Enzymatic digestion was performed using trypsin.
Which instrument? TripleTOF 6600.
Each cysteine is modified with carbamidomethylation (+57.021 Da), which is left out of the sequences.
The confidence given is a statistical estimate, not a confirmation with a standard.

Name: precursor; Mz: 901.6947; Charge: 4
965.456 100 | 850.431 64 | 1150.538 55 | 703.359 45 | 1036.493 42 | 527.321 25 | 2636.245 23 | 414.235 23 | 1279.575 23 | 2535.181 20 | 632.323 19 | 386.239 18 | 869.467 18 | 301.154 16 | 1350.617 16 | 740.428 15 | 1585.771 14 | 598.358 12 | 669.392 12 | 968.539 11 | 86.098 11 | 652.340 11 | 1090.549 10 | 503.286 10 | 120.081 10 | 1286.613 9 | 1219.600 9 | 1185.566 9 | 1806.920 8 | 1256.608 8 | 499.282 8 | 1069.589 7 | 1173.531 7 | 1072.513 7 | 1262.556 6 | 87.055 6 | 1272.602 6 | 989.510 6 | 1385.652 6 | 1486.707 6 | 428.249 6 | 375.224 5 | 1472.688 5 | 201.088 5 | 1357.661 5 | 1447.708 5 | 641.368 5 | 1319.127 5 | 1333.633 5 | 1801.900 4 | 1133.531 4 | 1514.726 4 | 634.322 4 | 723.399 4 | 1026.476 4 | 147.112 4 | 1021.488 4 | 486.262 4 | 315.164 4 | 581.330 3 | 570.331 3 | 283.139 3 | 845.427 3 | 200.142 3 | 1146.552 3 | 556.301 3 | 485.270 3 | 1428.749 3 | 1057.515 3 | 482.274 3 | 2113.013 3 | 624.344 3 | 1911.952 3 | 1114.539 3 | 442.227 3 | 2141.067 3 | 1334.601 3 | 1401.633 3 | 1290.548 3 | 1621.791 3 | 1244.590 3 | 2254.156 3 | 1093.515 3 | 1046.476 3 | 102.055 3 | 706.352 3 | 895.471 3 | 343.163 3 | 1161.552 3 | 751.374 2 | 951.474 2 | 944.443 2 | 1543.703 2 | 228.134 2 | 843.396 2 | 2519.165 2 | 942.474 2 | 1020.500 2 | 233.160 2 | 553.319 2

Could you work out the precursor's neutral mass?
3602.750 Da, where the mass equals 4 times (m/z − 1.00728).

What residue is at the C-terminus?
Lysine, written K.

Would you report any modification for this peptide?
No, none to report.

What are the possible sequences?
VSNIIAAAEVTGADGIHPGYGFLAENADFAEQVEK
Confidence in the match: very strong
Could also be: none

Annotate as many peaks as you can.
86.098 is imm L/I | 87.055 is imm N | 102.055 is imm E | 120.081 is imm F | 147.112 is y1 | 201.088 is internal AE | 228.134 is internal NI | 283.139 is b3-H2O | 301.154 is b3 | 315.164 is internal SNI | 343.163 is internal AAAE | 375.224 is y3 | 386.239 is a4 | 414.235 is b4 | 428.249 is internal SNII | 485.270 is y4-H2O | 486.262 is y4-NH3 | 503.286 is y4 | 527.321 is b5 | 581.330 is b6-NH3 | 598.358 is b6 | 632.323 is y5 | 669.392 is b7 | 703.359 is y6 | 723.399 is b8-NH3 | 740.428 is b8 | 850.431 is y7 | 869.467 is b9 | 944.443 is y17++ | 965.456 is y8 | 968.539 is b10 | 1026.476 is y30+++ | 1036.493 is y9 | 1069.589 is b11 | 1146.552 is y21++ | 1150.538 is y10 | 1262.556 is y11-NH3 | 1279.575 is y11 | 1350.617 is y12 | 1486.707 is b30++ | 2141.067 is b22 | 2254.156 is b23 | 2535.181 is y24 | 2636.245 is y25

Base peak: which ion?
m/z 965.456 is assigned as y8, that is, the last 8 residues (DFAEQVEK), charge 1+.

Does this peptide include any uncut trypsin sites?
Zero missed sites.